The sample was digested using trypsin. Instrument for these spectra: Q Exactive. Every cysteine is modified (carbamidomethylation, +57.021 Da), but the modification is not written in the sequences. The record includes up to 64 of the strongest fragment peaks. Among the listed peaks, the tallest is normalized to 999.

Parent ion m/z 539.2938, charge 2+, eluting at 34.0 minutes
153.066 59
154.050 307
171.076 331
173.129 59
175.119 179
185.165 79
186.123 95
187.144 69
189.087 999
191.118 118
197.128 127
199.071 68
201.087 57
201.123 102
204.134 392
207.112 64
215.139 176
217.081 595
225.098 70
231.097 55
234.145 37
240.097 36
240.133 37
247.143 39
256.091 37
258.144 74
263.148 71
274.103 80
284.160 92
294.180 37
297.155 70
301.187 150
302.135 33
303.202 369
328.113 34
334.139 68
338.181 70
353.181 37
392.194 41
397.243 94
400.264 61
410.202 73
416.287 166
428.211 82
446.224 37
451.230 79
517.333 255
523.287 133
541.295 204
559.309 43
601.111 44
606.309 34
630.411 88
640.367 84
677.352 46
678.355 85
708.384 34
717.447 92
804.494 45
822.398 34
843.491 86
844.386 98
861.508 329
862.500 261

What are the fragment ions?
189.087 a2
217.081 b2
204.134 y2
303.202 y3
861.508 y9
517.333 y5
215.139 LT internal
416.287 y4
197.128 LT-H2O internal
201.123 SL internal
186.123 y2-H2O
717.447 y7
630.411 y6
843.491 y9-H2O
274.103 b3
187.144 LT-CO internal
199.071 b2-H2O
173.129 SL-CO internal
256.091 b3-H2O

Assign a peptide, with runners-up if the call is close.
SEGSSLTLVGK [secure]

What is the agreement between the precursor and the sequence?
Error +1.6 ppm vs. calculated m/z 539.2930.